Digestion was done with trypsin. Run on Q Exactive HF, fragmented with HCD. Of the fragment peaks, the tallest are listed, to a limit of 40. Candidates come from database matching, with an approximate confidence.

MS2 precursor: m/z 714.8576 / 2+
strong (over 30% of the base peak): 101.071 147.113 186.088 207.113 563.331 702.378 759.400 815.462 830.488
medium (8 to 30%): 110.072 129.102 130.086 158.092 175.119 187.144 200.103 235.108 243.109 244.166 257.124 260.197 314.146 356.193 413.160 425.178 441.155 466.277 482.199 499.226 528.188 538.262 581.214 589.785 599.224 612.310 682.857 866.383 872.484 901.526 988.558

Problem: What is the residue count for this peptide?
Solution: Number of residues: 13.

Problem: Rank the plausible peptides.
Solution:
  [Acetyl]-M[Oxidation]NHSAPGIPPPPR (99%)

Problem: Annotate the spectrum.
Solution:
H immonium: 110.072
y1-NH3: 158.092
y1: 175.119
a3: 413.160
b8-NH3 2+: 425.178
b3: 441.155
y4: 466.277
b4: 528.188
y5: 563.331
b5-H2O: 581.214
b5: 599.224
prec-CH4SO 2+: 682.857
y8: 830.488
b8: 866.383
y9: 901.526
y10: 988.558

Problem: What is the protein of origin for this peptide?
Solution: Interferon regulatory factor 5 (Irf5, P56477), residues 1 to 13.

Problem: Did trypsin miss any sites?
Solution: There are none.

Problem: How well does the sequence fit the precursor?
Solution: The computed m/z is 714.8563; the error is therefore +1.9 ppm.